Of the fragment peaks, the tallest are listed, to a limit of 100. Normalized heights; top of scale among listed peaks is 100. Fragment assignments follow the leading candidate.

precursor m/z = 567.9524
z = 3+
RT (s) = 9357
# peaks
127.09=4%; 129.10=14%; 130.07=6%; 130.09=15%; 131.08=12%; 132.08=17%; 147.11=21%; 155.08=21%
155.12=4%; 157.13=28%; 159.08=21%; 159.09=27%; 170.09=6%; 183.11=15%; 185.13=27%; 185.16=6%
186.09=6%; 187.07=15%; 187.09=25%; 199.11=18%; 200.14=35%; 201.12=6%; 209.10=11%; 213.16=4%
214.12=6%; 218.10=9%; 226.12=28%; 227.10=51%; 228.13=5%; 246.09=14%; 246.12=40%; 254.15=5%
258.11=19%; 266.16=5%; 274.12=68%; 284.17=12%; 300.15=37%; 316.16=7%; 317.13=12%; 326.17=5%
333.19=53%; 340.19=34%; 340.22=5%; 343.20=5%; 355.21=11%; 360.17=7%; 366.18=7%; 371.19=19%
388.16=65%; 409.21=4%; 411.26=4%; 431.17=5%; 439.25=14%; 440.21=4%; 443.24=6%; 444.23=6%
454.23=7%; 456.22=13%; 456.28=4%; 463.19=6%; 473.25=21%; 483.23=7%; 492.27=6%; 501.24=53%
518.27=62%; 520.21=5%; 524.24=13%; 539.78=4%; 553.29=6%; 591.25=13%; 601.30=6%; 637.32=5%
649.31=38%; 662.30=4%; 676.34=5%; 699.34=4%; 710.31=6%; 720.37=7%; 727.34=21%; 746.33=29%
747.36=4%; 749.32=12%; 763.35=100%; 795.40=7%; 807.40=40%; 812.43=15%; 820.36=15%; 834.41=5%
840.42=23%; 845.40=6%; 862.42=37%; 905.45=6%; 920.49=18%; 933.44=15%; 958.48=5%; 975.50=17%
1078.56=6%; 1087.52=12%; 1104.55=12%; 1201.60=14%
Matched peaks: y6 = 763.35 | b2 = 274.12 | b3 = 388.16 | y4 = 518.27 | b4 = 501.24 | y2 = 333.19 | internal-PE = 227.10 | a2 = 246.12 | y5 = 649.31 | y7 = 862.42 | internal-NI-CO = 200.14 | internal-IPE = 340.19 | y6-NH3 = 746.33 | immonium W = 159.09 | b7 = 840.42 | b6 = 727.34 | a4 = 473.25 | y1 = 147.11 | internal-PE-CO = 199.11 | y8 = 975.50 | y1-NH3 = 130.09 | a7 = 812.43 | y10 = 1201.60 | y1-H2O = 129.10 | internal-PELV = 439.25 | internal-NM = 246.09 | internal-MGQ = 317.13 | y9-NH3 = 1087.52 | y9 = 1104.55 | internal-NM-CO = 218.10 | a3 = 360.17 | y2-NH3 = 316.16 | b4-H2O = 483.23 | internal-NIPE = 454.23 | y3-H2O = 443.24 | y3-NH3 = 444.23 | internal-LV-CO = 185.16 | internal-PELVN = 553.29 | internal-VN = 214.12 | b6-NH3 = 710.31 | internal-GQ = 186.09 | y10++ = 601.30 | internal-NMGQ = 431.17 | internal-NI = 228.13 | y8-NH3 = 958.48 | a6 = 699.34 | internal-LV = 213.16
Candidate peptides:
  SWNIPELVNMGQWK	almost certain, 99%
Modifications: none | Calculated mass: 1700.8345 Da | Measured neutral mass: 1700.835 Da | Termini: one end was not made by the enzyme

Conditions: The digestion used trypsin. Instrument for these spectra: Q Exactive Plus.